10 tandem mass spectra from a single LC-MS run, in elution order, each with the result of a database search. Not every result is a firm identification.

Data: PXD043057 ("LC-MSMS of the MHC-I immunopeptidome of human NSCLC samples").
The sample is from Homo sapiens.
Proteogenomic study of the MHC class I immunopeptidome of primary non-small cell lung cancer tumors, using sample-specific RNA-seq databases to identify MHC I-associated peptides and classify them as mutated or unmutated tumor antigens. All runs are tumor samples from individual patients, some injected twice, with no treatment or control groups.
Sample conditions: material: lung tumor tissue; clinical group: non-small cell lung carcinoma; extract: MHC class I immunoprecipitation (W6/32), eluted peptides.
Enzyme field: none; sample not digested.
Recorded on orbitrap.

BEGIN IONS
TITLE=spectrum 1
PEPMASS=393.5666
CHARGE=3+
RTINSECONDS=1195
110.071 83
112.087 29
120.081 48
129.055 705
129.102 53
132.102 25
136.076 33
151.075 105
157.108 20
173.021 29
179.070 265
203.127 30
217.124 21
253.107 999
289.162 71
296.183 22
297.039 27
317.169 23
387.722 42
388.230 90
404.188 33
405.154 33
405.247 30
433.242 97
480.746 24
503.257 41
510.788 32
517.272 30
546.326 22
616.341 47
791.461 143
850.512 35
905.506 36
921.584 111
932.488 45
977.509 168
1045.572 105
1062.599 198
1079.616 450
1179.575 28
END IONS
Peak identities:
ion	m/z
y3 +NRV	388.230
y4 +D	503.257
y5 +I	616.341
b2^2 +RR	157.108
b6	791.461
b7 +N	905.506
b2-NH3	296.183
b3-NH3	433.242
b3-NH3^2	217.124
b4-NH3	546.326
b6-NH3^2	387.722
imm. H	110.071
imm. R-NH3	112.087
Sequences that fit:
- RRHIIDNRV, probability 99%
Theoretical neutral mass: 1177.6792 Da
Bond coverage: 5 of 8
Species: Homo sapiens
Residues whose order the peaks leave open: H3-I4, R8-V9

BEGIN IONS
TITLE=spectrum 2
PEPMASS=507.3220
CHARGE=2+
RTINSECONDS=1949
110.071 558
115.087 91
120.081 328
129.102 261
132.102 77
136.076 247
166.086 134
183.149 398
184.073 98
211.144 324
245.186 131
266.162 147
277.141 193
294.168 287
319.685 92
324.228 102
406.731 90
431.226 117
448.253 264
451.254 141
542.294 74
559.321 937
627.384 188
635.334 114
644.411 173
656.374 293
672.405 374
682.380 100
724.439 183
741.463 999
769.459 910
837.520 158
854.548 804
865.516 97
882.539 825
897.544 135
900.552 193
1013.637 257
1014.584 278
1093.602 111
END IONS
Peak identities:
ion	m/z
y1 +I	132.102
y2 +L	245.186
b2 +HR	294.168
b3 +H	431.226
b4 +K	559.321
b5 +P	656.374
b6 +L	769.459
b7 +L	882.539
b2-NH3	277.141
b4-NH3	542.294
b5-H2O^2	319.685
b7-NH3	865.516
a6	741.463
a7	854.548
p	1013.637
internal PL-CO	183.149
internal PL	211.144
internal HK	266.162
internal PLL	324.228
imm. H	110.071
Sequences that fit:
- HRHKPLLI, probability 99%
Theoretical neutral mass: 1012.6294 Da
Bond coverage: 6 of 7
Species: Homo sapiens
Residues whose order the peaks leave open: H1-R2

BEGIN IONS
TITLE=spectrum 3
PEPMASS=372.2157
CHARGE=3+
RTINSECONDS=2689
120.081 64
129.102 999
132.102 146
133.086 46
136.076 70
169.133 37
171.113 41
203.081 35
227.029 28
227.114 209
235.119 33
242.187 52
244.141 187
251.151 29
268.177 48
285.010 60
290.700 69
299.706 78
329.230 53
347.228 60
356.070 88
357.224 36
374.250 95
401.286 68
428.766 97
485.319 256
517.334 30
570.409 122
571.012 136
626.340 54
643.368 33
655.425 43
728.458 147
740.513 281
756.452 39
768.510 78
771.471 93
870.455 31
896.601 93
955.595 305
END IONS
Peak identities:
ion	m/z
y1 +L	132.102
y3 +RL	401.286
b2 +SR	244.141
b7	870.455
b2-NH3	227.114
Sequences that fit:
- SRNENLRLL, probability 90%
Theoretical neutral mass: 1113.6255 Da
Bond coverage: 4 of 8
Species: Homo sapiens
Residues whose order the peaks leave open: S1-R2, N3-L6
Likely co-fragmented peptide: SRIKLGLKSL (3+, m/z 372.25): y3 347.228, b3 357.224, b4 485.319, y5 517.334, b6 655.425, b7 768.510, b8 896.601

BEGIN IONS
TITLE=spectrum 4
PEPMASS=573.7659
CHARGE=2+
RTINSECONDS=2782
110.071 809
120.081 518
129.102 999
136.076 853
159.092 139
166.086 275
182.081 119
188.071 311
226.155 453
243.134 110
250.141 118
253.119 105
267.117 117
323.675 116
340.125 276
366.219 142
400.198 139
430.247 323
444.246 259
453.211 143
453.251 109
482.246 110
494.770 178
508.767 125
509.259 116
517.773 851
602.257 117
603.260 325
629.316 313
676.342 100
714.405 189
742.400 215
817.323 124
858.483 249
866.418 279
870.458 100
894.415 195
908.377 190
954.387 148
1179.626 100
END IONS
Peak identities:
ion	m/z
y1 +F	166.086
y2 +S	253.119
b8	894.415
a8	866.418
imm. F	120.081
imm. Y	136.076
Sequences that fit:
- RYIMGSGESF, probability 55%

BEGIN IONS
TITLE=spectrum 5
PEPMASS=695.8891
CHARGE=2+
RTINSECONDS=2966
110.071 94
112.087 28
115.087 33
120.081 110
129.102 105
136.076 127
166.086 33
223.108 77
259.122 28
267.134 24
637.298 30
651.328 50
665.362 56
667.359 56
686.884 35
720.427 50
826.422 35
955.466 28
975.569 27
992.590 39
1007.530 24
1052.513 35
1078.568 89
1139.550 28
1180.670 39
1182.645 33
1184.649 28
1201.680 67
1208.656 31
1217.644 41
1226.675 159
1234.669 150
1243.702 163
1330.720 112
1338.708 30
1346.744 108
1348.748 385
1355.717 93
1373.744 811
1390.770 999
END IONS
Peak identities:
ion	m/z
y1 +F	166.086
y2 +T	267.134
y5 +PWS	637.298
y8 +TIR	1007.530
y9 +A	1078.568
y10 +R	1234.669
y10-NH3	1217.644
b10-NH3	1208.656
p-H2O^2	686.884
p	1390.770
imm. R-NH3	112.087
imm. F	120.081
Sequences that fit:
- RRATIRPWSTF, probability 90%
Theoretical neutral mass: 1389.7630 Da
Bond coverage: 6 of 10
Species: Homo sapiens
Residues whose order the peaks leave open: T4-R6, P7-S9

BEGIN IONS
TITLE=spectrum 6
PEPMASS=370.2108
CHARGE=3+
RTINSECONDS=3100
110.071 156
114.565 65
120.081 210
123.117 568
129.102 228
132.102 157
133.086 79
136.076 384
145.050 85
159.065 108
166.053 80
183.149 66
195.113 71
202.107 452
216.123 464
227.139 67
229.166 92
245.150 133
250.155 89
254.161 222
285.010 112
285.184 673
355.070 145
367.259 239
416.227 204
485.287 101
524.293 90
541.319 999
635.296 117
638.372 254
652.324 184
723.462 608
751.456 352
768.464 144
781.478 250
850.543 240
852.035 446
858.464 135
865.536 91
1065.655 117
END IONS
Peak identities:
ion	m/z
y1 +I	132.102
b2 +RP	254.161
b5 +YSM	635.296
b7-H2O	858.464
imm. Y	136.076
Sequences that fit:
- RPYSMKLTI, probability 90%
Theoretical neutral mass: 1107.6111 Da
Bond coverage: 3 of 8
Species: Homo sapiens
Residues whose order the peaks leave open: R1-P2, Y3-M5, K6-T8

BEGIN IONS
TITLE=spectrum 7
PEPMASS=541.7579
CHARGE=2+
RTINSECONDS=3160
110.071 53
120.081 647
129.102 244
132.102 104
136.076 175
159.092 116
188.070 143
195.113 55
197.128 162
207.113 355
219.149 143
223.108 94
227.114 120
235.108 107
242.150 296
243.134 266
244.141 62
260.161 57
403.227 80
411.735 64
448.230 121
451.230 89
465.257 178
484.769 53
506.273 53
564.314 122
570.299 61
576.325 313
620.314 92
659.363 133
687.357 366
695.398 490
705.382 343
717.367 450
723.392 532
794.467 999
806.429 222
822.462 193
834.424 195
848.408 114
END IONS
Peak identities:
ion	m/z
y4	506.273
y5 +N	620.314
y6 +P	717.367
y7 +M	848.408
b2 +SF	235.108
a2	207.113
imm. F	120.081
Sequences that fit:
- SFMPNSPRF, probability 99%
Theoretical neutral mass: 1081.5015 Da
Bond coverage: 4 of 8
Species: Homo sapiens
Residues whose order the peaks leave open: S1-F2, S6-F9
Likely co-fragmented peptide: SRFGKFVQL (2+, m/z 541.31): y1 132.102, b2 244.141, y2 260.161, b4 448.230, b5 576.325, b6 723.392, b7 822.462

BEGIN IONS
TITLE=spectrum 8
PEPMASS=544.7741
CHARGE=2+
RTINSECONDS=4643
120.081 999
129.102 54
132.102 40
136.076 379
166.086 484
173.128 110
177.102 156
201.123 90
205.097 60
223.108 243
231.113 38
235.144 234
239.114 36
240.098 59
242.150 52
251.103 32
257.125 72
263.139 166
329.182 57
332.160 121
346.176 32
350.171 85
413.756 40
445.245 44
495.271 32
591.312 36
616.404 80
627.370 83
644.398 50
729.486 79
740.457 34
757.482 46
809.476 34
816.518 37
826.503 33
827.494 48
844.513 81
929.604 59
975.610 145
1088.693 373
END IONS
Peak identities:
ion	m/z
y1 +F	166.086
y2 +G	223.108
b2 +VY	263.139
b3 +S	350.171
b5 +LQ	591.312
y2-H2O	205.097
b3-H2O	332.160
b4-H2O	445.245
a2	235.144
internal SL-CO	173.128
internal SL	201.123
internal LQ	242.150
internal YS	251.103
internal QQ	257.125
internal SLQ	329.182
imm. F	120.081
imm. Y	136.076
Sequences that fit:
- VYSLQQFGF, probability 99%
Theoretical neutral mass: 1087.5338 Da
Bond coverage: 5 of 8
Species: Homo sapiens
Residues whose order the peaks leave open: V1-Y2, L4-Q5, Q6-F7

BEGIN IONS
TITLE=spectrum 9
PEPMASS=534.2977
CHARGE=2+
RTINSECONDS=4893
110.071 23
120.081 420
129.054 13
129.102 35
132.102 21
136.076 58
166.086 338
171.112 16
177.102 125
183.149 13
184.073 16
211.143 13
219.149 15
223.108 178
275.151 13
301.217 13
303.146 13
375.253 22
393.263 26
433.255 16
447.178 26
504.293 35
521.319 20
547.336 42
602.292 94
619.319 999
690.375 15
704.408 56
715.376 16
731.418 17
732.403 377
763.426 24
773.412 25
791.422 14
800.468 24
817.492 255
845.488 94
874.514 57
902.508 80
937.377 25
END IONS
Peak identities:
ion	m/z
y1 +F	166.086
y2 +G	223.108
b3 +RYL	433.255
b4 +A	504.293
b5 +D	619.319
b6 +L	732.403
b7 +L	845.488
b8 +G	902.508
b2-NH3	303.146
b5-NH3	602.292
b6-NH3	715.376
a6	704.408
a7	817.492
a8	874.514
internal LG	171.112
imm. F	120.081
imm. Y	136.076
Sequences that fit:
- RYLADLLGF, probability 99%
Theoretical neutral mass: 1066.5811 Da
Bond coverage: 6 of 8
Species: Homo sapiens
Residues whose order the peaks leave open: R1-L3

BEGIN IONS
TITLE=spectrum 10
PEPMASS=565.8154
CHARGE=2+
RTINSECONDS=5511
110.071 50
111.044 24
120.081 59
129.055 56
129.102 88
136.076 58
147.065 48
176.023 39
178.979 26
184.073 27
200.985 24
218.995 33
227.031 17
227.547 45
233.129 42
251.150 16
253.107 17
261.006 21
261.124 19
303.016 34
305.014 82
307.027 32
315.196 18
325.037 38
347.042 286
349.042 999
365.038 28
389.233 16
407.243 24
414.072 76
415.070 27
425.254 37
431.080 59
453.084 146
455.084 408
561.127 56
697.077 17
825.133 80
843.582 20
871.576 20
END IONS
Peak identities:
ion	m/z
b2 +PY	261.124
a2	233.129
imm. H	110.071
imm. F	120.081
imm. Y	136.076
Sequences that fit:
- PYLLDLHLF, probability 60%